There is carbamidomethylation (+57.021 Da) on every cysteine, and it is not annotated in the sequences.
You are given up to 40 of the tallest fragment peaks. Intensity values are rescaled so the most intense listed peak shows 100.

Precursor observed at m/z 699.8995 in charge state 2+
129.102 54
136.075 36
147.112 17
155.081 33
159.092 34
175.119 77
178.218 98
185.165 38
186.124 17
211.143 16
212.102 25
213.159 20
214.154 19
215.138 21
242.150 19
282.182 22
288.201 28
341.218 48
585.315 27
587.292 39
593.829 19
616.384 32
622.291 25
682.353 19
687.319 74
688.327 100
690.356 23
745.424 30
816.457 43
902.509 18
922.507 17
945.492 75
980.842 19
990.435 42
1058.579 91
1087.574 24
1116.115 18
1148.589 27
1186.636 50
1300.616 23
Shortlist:
  VLQIEAEKAELR (0.99)
Elemental formula: C61H107N17O20 | Monoisotopic mass: 1397.7878 Da | Share of listed intensity explained: 40% | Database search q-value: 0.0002 | Neutral mass: 1397.784 Da | Cleavage: one end was not made by the enzyme | Order not fixed by the main ion series: V1-L2, K8-E10
Ion assignments:
  175.119 y1
  288.201 y2
  616.384 y5
  745.424 y6
  816.457 y7
  945.492 y8
  1058.579 y9
  1186.636 y10
  593.829 y10++
  213.159 b2
  341.218 b3
  585.315 y10-NH3++
  185.165 a2

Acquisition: Sample species: Homo sapiens. Sample conditions: material: retinal pigment epithelium, organelle-enriched fraction; clinical group: no AMD (Minnesota Grading System stage 1). The protease here was trypsin. Spectra from Orbitrap Fusion Lumos.